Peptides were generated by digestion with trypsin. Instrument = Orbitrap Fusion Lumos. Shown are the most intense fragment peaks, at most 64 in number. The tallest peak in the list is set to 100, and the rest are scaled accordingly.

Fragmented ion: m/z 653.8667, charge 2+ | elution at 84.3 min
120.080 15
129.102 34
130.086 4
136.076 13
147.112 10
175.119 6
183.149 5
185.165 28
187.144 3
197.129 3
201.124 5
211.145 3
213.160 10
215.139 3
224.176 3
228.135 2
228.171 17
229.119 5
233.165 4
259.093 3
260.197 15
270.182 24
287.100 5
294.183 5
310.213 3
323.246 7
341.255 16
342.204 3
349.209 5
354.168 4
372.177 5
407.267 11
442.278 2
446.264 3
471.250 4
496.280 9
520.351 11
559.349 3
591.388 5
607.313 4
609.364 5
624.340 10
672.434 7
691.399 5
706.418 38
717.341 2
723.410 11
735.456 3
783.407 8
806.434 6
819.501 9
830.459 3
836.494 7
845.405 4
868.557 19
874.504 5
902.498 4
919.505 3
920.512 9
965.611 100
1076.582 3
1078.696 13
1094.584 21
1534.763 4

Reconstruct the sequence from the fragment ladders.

Precursor record: m/z 653.8667 | charge 2+ | neutral mass 1305.719 Da.

y series, C-terminal end first, starting from the mass of water plus a proton (19.018):
y1 147.112: +128.094 = K
y3 349.209: +202.097 = tentatively A + M, or T + T, order unknown
y4 496.280: +147.071 = F
y5 624.340: +128.060 = Q
y6 723.410: +99.070 = V
y7 836.494: +113.084 = L/I
y9 1094.584: +258.090 = possibly E + E
How far from the last y ion to MH+? 212.14 = tentatively L/I + V, order unknown

The b series is read from the N-terminus and starts from a proton (1.007):
b2 213.160: +212.153 = tentatively L/I + V, order unknown
b3 342.204: +129.044 = E
b4 471.250: +129.046 = E

Putting the steps together: [gap 212.153]EELVQF[gap 202.097]K. This is not a full sequence. Each L may be isoleucine.

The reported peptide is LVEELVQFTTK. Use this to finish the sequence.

212.153: LV, 212.152 by calculation
202.097: TT, 202.095 by calculation
Peptide mass: 1305.718 Da (calculated).

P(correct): 99%
Peak assignments: 129.10 y1-H2O; 185.17 a2; 1094.58 y9; 120.08 immonium F; 723.41 y6; 213.16 b2; 147.11 y1; 624.34 y5; 496.28 y4; 836.49 y7; 349.21 y3; 372.18 int(EEL); 130.09 y1-NH3; 471.25 b4; 354.17 int(EEL-H2O); 607.31 y5-NH3; 1076.58 y9-H2O; 342.20 b3
Probably co-isolated: VKLPPVLIADIK [z=2] - 228.17 b2; 260.20 y2; 341.26 b3; 446.26 y4; 559.35 y5; 672.43 y6; 868.56 y8; 965.61 y9; 1078.70 y10